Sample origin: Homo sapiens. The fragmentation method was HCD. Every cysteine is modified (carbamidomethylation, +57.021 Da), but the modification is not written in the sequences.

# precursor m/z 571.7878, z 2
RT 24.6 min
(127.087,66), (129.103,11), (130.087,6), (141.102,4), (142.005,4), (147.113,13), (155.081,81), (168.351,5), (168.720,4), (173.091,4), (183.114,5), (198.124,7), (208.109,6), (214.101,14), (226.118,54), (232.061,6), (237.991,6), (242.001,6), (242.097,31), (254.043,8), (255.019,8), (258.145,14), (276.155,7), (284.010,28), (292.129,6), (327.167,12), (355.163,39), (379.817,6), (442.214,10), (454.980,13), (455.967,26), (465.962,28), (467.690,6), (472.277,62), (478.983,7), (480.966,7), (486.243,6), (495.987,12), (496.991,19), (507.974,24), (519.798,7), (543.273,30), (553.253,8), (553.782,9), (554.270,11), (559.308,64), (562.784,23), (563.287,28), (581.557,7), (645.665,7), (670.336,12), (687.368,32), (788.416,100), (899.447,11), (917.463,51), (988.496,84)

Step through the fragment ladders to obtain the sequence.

Precursor: m/z 571.7878; charge: 2+; neutral mass: 1141.561 Da.

y ions in order from the C-terminus, measured from water plus a proton (19.018):
y1 147.113: +128.095 = K
y2 276.155: +129.042 = E
y4 472.277: +196.122 = perhaps P + V (order unknown)
y5 559.308: +87.031 = S
y6 687.368: +128.060 = Q
y7 788.416: +101.048 = T
y8 917.463: +129.047 = E
y9 988.496: +71.033 = A
The last y ion falls 154.07 short of MH+, which corresponds to perhaps G + P (order unknown)

Beginning at a proton (1.007), read the b ions from the N-terminus:
b2 155.081: +154.074 = perhaps G + P (order unknown)
b3 226.118: +71.037 = A
b4 355.163: +129.045 = E

What the steps support is (154.074 Da)AETQS(196.122 Da)EK; they leave the rest open.

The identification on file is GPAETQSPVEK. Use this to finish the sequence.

154.074: GP, 154.074 by calculation
196.122: PV, 196.121 by calculation
Total: 1141.562 Da calculated, 1141.561 Da from the precursor.

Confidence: 99%
Fragment ions:
127.09 a2
129.10 y1-H2O
130.09 y1-NH3
147.11 y1
155.08 b2
198.12 a3
208.11 b3-H2O
226.12 b3
258.15 y2-H2O
276.16 y2
327.17 a4
355.16 b4
472.28 y4
486.24 y9-NH3^2
543.27 y10^2
559.31 y5
562.78 prec-H2O^2
563.29 prec-H2O^2+i
670.34 y6-NH3
687.37 y6
788.42 y7
899.45 y8-H2O
917.46 y8
988.50 y9